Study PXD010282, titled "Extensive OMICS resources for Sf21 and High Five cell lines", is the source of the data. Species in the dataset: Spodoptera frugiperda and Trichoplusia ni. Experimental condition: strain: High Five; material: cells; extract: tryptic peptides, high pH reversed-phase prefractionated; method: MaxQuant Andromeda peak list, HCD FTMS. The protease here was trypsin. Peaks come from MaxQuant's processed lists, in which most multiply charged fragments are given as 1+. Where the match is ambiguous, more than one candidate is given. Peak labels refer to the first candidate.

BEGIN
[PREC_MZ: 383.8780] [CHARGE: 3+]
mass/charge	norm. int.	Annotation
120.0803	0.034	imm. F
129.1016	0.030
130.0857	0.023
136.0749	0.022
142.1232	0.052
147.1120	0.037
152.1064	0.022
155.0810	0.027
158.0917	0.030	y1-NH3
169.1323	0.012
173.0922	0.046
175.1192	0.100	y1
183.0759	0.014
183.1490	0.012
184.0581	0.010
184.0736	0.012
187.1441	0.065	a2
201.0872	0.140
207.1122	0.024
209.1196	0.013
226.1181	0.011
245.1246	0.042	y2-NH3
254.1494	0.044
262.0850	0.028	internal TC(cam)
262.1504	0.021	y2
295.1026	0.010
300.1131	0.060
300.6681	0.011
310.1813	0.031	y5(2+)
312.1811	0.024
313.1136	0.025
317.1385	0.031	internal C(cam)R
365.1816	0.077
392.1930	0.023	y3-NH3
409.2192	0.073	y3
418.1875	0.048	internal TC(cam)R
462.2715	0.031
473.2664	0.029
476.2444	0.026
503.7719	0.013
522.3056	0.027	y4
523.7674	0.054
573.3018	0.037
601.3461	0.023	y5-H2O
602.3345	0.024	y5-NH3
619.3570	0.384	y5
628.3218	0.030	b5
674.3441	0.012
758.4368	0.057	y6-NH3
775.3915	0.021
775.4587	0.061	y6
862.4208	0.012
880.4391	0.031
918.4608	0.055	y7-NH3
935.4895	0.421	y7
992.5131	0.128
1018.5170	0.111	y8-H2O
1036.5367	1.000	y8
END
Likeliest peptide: LTC(cam)RPIFSR (0.99)
Mods: carbamidomethylation on C3
Theoretical neutral mass: 1148.6124 Da
Explained intensity: 70%
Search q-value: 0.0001
Measured neutral mass: 1148.612 Da
Order not shown by the fragments: none